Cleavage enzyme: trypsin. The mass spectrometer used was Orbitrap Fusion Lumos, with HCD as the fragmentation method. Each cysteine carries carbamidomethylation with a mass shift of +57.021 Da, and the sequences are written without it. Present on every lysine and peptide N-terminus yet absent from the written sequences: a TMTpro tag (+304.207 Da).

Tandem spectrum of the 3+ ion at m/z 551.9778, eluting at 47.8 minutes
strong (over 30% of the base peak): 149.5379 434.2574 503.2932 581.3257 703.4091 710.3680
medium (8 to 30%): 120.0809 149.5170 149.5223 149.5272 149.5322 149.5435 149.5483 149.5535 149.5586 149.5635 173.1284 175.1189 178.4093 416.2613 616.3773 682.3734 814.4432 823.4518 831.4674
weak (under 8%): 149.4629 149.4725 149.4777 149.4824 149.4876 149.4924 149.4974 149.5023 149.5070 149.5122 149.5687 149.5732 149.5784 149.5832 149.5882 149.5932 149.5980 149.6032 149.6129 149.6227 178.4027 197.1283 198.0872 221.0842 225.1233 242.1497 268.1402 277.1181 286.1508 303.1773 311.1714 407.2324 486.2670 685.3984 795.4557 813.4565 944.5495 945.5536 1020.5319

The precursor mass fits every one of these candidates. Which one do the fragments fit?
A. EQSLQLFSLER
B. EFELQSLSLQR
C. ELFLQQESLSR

Answer: B

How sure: almost certain
Marked peaks: 710.3680 b3; 703.4091 y6; 503.2932 y4; 581.3257 b2; 434.2574 b1; 831.4674 y7; 616.3773 y5; 823.4518 b4; 175.1189 y1; 814.4432 y7-NH3; 682.3734 a3; 120.0809 Imm-F; 416.2613 y3; 286.1508 y2-NH3; 303.1773 y2; 242.1497 int. LQ; 813.4565 y7-H2O; 407.2324 y7-H2O++; 1020.5319 b6-H2O; 795.4557 a4; 685.3984 y6-H2O; 277.1181 int. FE; 486.2670 y4-NH3; 945.5536 y8 iso1; 944.5495 y8